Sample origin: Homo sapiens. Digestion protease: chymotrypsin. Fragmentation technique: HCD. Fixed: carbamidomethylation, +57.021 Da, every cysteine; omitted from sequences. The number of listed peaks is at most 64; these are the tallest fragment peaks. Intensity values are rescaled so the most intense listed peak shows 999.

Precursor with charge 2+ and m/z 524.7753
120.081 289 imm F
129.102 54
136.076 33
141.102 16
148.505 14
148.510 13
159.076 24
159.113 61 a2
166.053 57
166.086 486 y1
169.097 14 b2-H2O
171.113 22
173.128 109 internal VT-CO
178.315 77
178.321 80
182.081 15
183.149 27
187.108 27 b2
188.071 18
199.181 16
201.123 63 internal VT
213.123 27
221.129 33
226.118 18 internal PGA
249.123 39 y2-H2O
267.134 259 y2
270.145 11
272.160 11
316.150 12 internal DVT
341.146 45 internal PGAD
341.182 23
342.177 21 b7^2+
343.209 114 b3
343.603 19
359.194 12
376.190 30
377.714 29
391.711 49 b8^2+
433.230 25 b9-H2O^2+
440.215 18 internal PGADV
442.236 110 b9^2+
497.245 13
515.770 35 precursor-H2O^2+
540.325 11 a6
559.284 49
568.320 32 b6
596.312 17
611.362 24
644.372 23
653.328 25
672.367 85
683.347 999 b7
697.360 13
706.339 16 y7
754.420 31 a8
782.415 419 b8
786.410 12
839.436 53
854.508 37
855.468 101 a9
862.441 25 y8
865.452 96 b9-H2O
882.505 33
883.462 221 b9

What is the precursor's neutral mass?
The calculation (m/z − 1.00728) × 2 returns 1047.536 Da.

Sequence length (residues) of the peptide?
Peptide length = 10 residues.

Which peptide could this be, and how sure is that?
SVRPGADVTF
Match confidence: secure
Also possible: n/a

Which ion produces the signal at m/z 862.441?
You are looking at y8 at m/z 862.441, which corresponds to the last 8 residues (RPGADVTF), charge 1+.

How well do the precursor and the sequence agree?
Against the calculated m/z of 524.7747, the error is +1.1 ppm.

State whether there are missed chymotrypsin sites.
The peptide contains none.

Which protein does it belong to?
Basement membrane-specific heparan sulfate proteoglycan core protein (HSPG2, P98160), residues 1782 to 1791.